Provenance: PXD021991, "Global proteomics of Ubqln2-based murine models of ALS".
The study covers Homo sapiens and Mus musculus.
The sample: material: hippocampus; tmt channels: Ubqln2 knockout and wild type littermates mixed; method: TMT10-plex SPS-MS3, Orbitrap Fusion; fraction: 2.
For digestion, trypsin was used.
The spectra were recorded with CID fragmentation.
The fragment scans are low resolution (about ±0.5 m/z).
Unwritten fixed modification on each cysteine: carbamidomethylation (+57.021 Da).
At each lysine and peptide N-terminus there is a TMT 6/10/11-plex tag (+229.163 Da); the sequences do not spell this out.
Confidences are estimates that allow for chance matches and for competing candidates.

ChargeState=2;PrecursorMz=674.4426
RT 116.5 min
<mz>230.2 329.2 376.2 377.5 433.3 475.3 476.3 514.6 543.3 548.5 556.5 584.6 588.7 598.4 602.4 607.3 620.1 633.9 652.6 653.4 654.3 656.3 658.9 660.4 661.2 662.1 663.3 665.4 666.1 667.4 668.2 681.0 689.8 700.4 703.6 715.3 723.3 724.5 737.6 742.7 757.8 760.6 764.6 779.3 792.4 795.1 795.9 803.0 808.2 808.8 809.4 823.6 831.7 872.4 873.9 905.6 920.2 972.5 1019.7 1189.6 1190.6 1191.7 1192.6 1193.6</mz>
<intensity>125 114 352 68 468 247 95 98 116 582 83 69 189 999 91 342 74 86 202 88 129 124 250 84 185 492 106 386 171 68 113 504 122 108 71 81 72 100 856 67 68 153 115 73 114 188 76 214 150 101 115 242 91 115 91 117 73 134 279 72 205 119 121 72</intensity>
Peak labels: {"376.2": "y1+", "475.3": "y2+", "588.7": "y3+", "792.4": "y5+", "905.6": "y6+", "1019.7": "y8+", "329.2": "b1+", "556.5": "b4+", "760.6": "b6+", "972.5": "b8+", "742.7": "b6-H2O+", "665.4": "precursor-H2O++", "476.3": "y2+ M+1"}
Interpretation: VGGLGFLVK - very strong
Mods: only the fixed ones
Mass error: +1.1 ppm
Bonds covered: 6 of 8
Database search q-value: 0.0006